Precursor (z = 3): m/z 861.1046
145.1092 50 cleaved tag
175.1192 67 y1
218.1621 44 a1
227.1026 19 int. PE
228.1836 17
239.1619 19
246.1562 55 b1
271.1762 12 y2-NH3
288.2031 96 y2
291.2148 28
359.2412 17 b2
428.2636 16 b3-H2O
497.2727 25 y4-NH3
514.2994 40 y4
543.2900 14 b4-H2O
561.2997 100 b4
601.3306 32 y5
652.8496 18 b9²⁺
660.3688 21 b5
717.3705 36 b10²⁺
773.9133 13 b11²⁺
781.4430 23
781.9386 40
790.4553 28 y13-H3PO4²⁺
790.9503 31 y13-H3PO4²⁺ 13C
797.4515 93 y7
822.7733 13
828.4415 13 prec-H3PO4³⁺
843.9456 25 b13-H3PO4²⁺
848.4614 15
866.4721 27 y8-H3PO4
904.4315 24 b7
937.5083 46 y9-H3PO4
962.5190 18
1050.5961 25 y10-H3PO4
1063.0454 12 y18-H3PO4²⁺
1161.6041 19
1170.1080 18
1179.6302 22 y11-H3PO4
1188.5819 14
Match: (+144.10)-TLSDVEDQK(+144.10)ELAS(+79.97)PVSPELR
Probability correct: 99%
Modified residues: an iTRAQ 4-plex tag on the N-terminus, an iTRAQ 4-plex tag on K9 and phosphorylation on S13 | Chemical formula: C102[13C]6H182N27[15N]2O41P | Calculated mass: 2580.2928 Da | Error: -0.3 ppm | Matched intensity: 82% | Backbone bonds with an ion: 13 of 19 | Protein's organism: Mus musculus | Measured neutral mass: 2580.292 Da | Order taken from the database: S3-D4, E6-D7, Q8-K9, A12-S13, P14-V15, P17-E18

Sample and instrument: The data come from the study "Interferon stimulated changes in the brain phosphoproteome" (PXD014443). Species sampled: Mus musculus. Recorded for this sample: material: primary astrocytes; extract: singly phosphorylated peptides; fraction: 2. Protease used: trypsin. Spectra from Q Exactive.